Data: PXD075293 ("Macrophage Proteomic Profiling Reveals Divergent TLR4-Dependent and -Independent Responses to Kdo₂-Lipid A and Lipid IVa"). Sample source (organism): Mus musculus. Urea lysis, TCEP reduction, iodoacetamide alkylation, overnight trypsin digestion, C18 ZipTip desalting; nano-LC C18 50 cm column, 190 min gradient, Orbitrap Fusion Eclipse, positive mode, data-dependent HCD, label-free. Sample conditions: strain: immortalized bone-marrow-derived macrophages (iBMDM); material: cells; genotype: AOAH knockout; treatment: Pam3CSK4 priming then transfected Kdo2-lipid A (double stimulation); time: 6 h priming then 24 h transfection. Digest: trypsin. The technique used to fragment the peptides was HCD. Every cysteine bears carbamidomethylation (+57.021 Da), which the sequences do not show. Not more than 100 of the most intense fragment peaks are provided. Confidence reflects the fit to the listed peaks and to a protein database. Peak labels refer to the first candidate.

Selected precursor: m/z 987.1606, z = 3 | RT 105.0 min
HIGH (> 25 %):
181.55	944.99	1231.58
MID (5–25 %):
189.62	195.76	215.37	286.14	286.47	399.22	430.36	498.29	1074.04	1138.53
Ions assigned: 944.99 -> y16^2, 1074.04 -> y18^2, 1231.58 -> y20^2, 286.14 -> b3, 399.22 -> b4, 498.29 -> b5
Likeliest peptide: AVDLVWEEEPAPEEDEPLLLQRPER
ID confidence: 60%
Close rivals: something else 40%